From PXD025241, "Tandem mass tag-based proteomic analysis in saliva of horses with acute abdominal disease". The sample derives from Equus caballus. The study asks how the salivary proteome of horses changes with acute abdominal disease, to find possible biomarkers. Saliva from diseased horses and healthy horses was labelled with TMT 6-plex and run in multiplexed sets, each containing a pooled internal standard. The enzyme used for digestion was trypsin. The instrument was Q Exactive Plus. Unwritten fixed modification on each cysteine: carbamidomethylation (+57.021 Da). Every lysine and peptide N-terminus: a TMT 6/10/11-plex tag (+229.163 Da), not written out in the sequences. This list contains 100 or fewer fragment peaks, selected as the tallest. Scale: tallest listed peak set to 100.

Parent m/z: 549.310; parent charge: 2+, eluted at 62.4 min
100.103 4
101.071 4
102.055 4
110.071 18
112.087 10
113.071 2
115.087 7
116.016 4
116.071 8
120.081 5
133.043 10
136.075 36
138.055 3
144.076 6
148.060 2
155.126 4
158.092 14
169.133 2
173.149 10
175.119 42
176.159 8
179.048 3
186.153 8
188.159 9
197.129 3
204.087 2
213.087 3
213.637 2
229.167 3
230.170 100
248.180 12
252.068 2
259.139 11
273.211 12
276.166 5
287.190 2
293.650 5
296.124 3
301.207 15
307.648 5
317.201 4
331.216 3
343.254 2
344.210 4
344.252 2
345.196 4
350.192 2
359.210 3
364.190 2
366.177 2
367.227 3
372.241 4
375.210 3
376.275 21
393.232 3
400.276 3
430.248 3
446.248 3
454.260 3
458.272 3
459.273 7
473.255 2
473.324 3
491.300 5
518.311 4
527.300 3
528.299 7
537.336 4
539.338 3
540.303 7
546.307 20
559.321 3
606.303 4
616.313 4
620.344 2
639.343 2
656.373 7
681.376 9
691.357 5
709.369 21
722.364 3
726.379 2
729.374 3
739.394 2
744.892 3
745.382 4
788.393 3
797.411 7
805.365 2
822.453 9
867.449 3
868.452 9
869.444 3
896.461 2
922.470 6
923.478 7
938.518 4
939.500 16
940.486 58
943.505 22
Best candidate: AASSYLTR
Estimated confidence: secure
PTMs: only the fixed ones; Calculated mass: 1096.6080 Da; Cleavages seen: 7 of 7; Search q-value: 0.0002; Observed mass: 1096.605 Da
Interpreted peaks:
mz,ion
175.119,y1 +R
276.166,y2 +T
639.343,y5 +SYL
726.379,y6 +S
797.411,y7 +A
301.207,b1 +A
372.241,b2 +A
459.273,b3 +S
546.307,b4 +S
709.369,b5 +Y
822.453,b6 +L
158.092,y1-NH3
259.139,y2-NH3
528.299,b4-H2O
691.357,b5-H2O
273.211,a1
344.252,a2
518.311,a4
681.376,a5
540.303,precursor-H2O++
112.087,immonium R-NH3
136.075,immonium Y
230.170,tag ion